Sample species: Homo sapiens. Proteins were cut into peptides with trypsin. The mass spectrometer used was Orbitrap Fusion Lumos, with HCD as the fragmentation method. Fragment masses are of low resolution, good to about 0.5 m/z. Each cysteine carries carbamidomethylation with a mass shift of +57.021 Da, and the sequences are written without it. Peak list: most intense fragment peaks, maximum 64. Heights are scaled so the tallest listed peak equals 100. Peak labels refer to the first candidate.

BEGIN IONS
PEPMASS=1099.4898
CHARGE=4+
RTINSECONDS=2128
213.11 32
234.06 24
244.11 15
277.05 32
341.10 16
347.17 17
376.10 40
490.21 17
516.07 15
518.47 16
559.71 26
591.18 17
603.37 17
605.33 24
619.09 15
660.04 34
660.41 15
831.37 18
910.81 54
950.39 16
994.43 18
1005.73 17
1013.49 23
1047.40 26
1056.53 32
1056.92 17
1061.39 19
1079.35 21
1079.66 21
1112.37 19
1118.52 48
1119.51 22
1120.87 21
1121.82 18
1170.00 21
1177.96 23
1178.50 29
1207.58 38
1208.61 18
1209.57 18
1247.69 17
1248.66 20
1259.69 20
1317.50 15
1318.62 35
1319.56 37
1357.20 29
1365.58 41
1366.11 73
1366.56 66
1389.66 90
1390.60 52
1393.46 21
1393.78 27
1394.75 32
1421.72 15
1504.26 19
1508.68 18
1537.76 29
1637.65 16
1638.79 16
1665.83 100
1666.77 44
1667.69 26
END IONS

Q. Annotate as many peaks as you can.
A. 234.06 = y2+ | 347.17 = y3+ | 559.71 = b10++ | 605.33 = y6+ | 660.04 = b12++ | 910.81 = y25+++ | 950.39 = y9+ | 1056.53 = y20++ | 1061.39 = y10-H2O+ | 1079.35 = y10+ | 1118.52 = b10+ | 1119.51 = b10+ 13C | 1120.87 = y21++ | 1178.50 = y22++ | 1207.58 = y11+ | 1208.61 = y11+ 13C | 1247.69 = b11+ | 1259.69 = y23++ | 1317.50 = y24++ | 1318.62 = b12+ | 1365.58 = y25++ | 1389.66 = b13+ | 1390.60 = b13+ 13C | 1393.78 = y13+ | 1665.83 = b15+ | 1666.77 = b15+ 13C

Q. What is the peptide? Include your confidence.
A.
* LSSDLTRETDEAAFEPDYNESDSESNVSVKEEESSGNISK (99%)

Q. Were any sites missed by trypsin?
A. 2, C-terminal to R7 and K30.

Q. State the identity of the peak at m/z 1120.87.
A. mz=1120.87; ion=y21++; description=the last 21 residues (ESDSESNVSVKEEESSGNISK), charge 2+